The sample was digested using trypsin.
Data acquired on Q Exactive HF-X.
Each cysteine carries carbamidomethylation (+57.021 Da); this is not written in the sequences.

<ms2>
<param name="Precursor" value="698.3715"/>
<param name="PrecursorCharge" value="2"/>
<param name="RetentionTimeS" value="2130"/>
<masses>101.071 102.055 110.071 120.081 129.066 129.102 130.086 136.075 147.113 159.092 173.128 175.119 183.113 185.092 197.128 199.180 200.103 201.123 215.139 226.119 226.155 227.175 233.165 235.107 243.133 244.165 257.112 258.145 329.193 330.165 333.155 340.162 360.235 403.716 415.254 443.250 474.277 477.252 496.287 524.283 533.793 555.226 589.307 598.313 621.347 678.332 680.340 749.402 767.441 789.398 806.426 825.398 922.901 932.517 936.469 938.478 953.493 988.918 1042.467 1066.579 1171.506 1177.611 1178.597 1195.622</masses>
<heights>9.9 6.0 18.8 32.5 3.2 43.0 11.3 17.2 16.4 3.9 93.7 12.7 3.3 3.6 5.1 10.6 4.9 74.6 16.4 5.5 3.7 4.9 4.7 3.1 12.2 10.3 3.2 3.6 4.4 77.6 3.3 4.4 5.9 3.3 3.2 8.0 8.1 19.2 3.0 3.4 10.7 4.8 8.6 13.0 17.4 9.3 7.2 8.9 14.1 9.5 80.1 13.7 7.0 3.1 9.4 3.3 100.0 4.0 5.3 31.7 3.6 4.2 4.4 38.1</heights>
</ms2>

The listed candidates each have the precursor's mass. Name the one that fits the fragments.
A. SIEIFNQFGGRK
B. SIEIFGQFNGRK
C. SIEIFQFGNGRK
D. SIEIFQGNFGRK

B, which is SIEIFGQFNGRK. Compare the matched b and y ions: 13 for A, 16 for B, 14 for C and 14 for D.

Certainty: 0.99
Assignments: 147.113 -> y1, 360.235 -> y3, 474.277 -> y4, 621.347 -> y5, 749.402 -> y6, 806.426 -> y7, 403.716 -> y7(2+), 953.493 -> y8, 477.252 -> y8(2+), 1066.579 -> y9, 533.793 -> y9(2+), 1195.622 -> y10, 598.313 -> y10(2+), 201.123 -> b2, 330.165 -> b3, 443.250 -> b4, 129.102 -> y1-18, 130.086 -> y1-17, 789.398 -> y7-17, 936.469 -> y8-17, 1177.611 -> y10-18, 1178.597 -> y10-17, 589.307 -> y10-18(2+), 183.113 -> b2-18, 173.128 -> a2, 415.254 -> a4, 215.139 -> IE-28 internal, 243.133 -> IE internal, 333.155 -> FGQ internal, 101.071 -> imm. Q, 102.055 -> imm. E, 120.081 -> imm. F